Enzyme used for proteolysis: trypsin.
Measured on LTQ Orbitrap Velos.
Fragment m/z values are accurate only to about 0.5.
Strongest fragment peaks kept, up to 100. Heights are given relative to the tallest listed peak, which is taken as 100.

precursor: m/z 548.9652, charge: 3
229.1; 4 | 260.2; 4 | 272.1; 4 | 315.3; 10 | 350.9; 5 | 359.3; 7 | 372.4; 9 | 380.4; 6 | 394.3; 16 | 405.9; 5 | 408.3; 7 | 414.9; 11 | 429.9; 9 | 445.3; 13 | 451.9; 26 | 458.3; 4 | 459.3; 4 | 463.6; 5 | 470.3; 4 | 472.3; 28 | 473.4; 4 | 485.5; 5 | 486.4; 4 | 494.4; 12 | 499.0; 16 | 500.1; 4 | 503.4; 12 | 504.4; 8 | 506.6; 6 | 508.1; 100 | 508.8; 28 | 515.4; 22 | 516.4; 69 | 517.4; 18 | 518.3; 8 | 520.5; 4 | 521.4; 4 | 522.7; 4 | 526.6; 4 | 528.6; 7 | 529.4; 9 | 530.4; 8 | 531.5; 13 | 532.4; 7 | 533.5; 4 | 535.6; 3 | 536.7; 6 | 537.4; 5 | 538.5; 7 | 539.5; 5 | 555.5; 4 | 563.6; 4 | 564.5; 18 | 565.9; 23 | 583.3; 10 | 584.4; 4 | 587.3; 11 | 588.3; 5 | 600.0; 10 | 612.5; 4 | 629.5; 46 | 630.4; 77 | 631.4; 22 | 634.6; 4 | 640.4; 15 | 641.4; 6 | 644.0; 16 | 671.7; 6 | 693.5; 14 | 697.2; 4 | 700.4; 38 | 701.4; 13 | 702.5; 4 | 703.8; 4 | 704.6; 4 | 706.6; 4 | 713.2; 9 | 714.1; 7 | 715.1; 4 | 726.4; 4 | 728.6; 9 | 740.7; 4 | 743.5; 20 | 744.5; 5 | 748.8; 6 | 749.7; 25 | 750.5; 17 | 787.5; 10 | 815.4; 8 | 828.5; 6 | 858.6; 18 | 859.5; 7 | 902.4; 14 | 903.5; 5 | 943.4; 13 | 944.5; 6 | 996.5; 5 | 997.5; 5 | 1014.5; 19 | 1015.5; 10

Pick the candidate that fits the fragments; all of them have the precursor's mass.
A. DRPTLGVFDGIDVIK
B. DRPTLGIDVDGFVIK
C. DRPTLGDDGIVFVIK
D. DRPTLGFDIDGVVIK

It is D, DRPTLGFDIDGVVIK. Count the b and y ions that match: 15 for A, 14 for B, 15 for C and 27 for D.

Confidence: near certain, 99%
Fragment ions:
260.2,y2
272.1,b2
359.3,y3
372.4,y7²⁺
394.3,b7²⁺
429.9,y8²⁺
451.9,b8²⁺
458.3,y4
470.3,b4
503.4,y9²⁺
508.1,b9²⁺
515.4,y5
565.9,b10²⁺
583.3,b5
584.4,b5 isotope
630.4,y6
631.4,y6 isotope
640.4,b6
641.4,b6 isotope
644.0,b12²⁺
693.5,b13²⁺
743.5,y7
744.5,y7 isotope
787.5,b7
858.6,y8
859.5,y8 isotope
902.4,b8
903.5,b8 isotope
997.5,b9-H2O